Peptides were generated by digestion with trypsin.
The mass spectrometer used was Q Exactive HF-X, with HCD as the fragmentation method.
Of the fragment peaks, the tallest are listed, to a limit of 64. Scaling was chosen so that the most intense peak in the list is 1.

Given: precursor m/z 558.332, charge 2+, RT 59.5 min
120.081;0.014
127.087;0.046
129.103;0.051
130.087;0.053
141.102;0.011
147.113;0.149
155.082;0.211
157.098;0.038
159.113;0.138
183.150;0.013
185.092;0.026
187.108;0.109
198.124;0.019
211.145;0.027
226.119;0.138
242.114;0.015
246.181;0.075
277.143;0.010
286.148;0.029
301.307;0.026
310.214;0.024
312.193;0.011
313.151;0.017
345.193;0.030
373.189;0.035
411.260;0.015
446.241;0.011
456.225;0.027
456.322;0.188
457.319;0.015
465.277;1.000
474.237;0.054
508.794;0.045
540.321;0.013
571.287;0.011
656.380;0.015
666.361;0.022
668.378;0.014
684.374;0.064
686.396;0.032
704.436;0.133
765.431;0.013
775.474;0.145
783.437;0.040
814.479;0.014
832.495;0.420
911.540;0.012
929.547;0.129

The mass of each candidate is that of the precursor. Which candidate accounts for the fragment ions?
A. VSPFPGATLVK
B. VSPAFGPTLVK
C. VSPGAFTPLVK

VSPGAFTPLVK (C). Count the b and y ions that match: 7 for A, 7 for B and 10 for C.

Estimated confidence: high
Fragment ions: F immonium at 120.08, internal PG-CO at 127.09, y_1-H2O at 129.10, y_1-NH3 at 130.09, y_1 at 147.11, internal PG at 155.08, internal SP-CO at 157.10, a_2 at 159.11, internal PL-CO at 183.15, internal SP at 185.09, b_2 at 187.11, internal PL at 211.15, internal PGA at 226.12, internal SPG at 242.11, y_2 at 246.18, internal PLV at 310.21, internal TPL at 312.19, internal SPGA at 313.15, internal PGAF at 373.19, internal TPLV at 411.26, y_4 at 456.32, y_9 2+ at 465.28, internal PGAFT at 474.24, y_10 2+ at 508.79, internal PGAFTP at 571.29, y_6 at 704.44, y_7 at 775.47, y_8-H2O at 814.48, y_8 at 832.50, y_9-H2O at 911.54, y_9 at 929.55